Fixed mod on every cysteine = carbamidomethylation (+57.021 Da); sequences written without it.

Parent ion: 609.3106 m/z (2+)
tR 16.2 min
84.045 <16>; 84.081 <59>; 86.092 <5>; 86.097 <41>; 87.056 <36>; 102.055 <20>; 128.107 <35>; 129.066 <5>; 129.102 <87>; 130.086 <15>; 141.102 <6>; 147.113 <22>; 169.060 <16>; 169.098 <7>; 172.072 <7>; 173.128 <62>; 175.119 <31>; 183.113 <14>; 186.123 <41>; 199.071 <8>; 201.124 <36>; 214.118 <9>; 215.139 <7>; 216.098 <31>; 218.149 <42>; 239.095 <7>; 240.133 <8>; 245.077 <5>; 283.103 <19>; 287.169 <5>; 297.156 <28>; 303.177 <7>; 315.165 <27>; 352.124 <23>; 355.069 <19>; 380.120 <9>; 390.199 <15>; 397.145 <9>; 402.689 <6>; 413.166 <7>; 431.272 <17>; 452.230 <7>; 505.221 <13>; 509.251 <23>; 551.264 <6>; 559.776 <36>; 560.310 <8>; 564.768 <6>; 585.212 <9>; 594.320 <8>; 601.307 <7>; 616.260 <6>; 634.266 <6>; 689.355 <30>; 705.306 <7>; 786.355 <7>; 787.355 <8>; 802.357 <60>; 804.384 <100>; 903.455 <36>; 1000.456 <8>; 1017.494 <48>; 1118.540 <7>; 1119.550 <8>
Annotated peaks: y1+ (175.119) | y2+ (303.177) | y3+ (431.272) | y4+ (560.310) | y5+ (689.355) | y6+ (804.384) | y7+ (903.455) | y7++ (452.230) | y8+ (1017.494) | y8++ (509.251) | y9+ (1118.540) | y9++ (559.776) | b2+ (201.124) | b3+ (315.165) | b7+ (787.355) | y9-NH3++ (551.264) | b2-H2O+ (183.113) | b3-H2O+ (297.156) | a2+ (173.128) | a3+ (287.169) | internal-NV-CO (186.123) | internal-NV (214.118) | internal-TN (216.098) | internal-DE (245.077) | immonium E-H2O (84.045) | immonium K-NH3 (84.081) | immonium N (87.056) | immonium E (102.055) | y9+ 13C (1119.550)
Assignment: VTNVDEEKQR - 0.99
Modifications: none
Molecular formula: C49H84N16O20
Share of listed intensity explained: 57%
Bond coverage: 9 of 9
Protein: Protein RRP5 homolog (PDCD11, Q14690)
Protein positions: 783-792
Organism: Homo sapiens
Precursor neutral mass: 1216.607 Da
Residues whose order the peaks leave open: none

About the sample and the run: Sample species: Homo sapiens. Sample conditions: material: cultured cells; fraction: HILIC fraction 14. Proteins were proteolysed with trypsin. Fragmentation type: HCD.